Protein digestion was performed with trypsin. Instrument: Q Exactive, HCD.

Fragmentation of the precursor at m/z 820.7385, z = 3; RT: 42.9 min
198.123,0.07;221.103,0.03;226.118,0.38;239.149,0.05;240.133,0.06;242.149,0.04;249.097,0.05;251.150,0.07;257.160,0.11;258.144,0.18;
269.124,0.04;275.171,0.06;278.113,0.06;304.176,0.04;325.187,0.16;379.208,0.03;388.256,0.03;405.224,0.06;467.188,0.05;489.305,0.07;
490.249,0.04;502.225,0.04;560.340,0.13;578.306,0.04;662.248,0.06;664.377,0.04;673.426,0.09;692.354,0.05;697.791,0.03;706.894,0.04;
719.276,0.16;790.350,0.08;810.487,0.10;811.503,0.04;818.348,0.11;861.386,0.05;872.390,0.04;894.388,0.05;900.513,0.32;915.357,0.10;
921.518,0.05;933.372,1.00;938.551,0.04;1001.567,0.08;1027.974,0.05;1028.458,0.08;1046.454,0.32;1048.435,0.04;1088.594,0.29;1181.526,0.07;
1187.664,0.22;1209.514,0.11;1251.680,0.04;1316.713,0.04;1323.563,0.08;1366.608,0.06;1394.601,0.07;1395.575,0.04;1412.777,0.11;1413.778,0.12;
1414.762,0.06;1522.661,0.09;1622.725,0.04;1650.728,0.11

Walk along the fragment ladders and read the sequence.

The 3+ precursor ion, m/z 820.7385, has neutral mass 2459.194 Da.

Starting from water plus a proton (19.018), the y series reads from the C-terminus:
y2 275.171: +256.153 = a gap that may be K + Q (this step gives no order)
y3 388.256: +113.085 = L/I
y4 489.305: +101.049 = T
y5 560.340: +71.035 = A
y6 673.426: +113.086 = L/I
y7 810.487: +137.061 = H
y8 938.551: +128.064 = Q
y ion 1251.680: +313.129 = a gap that this step does not resolve
y ion 1414.762: +163.082 = Y
From the last y ion to the whole peptide (MH+): 1045.44 = a gap that this step does not resolve

b series, N-terminal residue first, counted from a proton (1.007):
b ion 502.225: +501.218 = a gap that this step does not resolve
b ion 662.248: +160.023 = C(+57.02)
b ion 719.276: +57.028 = G
b ion 818.348: +99.072 = V
b ion 933.372: +115.024 = D
b ion 1046.454: +113.082 = L/I
b ion 1209.514: +163.060 = Y
b ion 1323.563: +114.049 = N
b ion 1394.601: +71.038 = A
b ion 1522.661: +128.060 = Q
b ion 1650.728: +128.067 = Q

Reading, N- to C-terminus: <gap 501.218>C(cam)GVDLYNAQQHLATL<gap 256.153> (unresolved stretches are given as masses). Leu and Ile weigh the same, so both are written L.

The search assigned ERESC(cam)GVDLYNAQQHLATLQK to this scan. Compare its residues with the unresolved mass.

501.218: ERES, 501.218 by calculation
256.153: QK, 256.154 by calculation
Peptide mass: 2459.186 Da (calculated).

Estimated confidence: 0.99
Labelled peaks: 242.15: int(LQ), 251.15: int(HL), 257.16: y2-H2O, 258.14: y2-NH3, 269.12: b2-NH3, 275.17: y2, 278.11: int(YN), 379.21: int(QHL), 388.26: y3, 467.19: b8 2+, 489.31: y4, 502.23: b4, 560.34: y5, 662.25: b5, 673.43: y6, 719.28: b6, 790.35: a7, 810.49: y7, 818.35: b7, 894.39: b15 2+, 915.36: b8-H2O, 921.52: y8-NH3, 933.37: b8, 938.55: y8, 1027.97: b18-H2O 2+, 1028.46: b9-H2O, 1046.45: b9, 1181.53: a10, 1209.51: b10, 1251.68: y11, 1323.56: b11, 1366.61: a12, 1394.60: b12, 1414.76: y12, 1522.66: b13, 1622.73: a14, 1650.73: b14